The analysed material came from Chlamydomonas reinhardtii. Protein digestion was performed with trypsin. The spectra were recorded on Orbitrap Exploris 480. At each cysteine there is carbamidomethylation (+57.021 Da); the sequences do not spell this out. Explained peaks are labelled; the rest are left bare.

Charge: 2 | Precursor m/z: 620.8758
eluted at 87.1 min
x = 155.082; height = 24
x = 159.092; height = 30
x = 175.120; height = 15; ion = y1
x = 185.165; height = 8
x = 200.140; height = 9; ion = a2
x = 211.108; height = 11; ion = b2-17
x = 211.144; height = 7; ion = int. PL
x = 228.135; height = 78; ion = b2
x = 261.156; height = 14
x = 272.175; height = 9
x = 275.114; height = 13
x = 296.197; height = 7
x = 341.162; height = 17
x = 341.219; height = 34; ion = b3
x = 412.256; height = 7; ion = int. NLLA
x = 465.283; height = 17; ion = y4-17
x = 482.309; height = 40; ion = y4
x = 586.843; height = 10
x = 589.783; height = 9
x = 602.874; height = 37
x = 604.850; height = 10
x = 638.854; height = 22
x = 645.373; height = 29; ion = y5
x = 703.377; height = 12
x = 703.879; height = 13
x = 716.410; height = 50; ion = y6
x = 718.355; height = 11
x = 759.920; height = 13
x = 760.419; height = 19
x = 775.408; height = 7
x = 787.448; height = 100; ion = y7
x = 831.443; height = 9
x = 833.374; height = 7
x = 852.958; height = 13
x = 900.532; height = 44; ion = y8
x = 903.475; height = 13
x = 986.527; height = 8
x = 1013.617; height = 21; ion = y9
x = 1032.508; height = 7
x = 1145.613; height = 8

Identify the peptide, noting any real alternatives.
LNLLAAYPPLR [99%]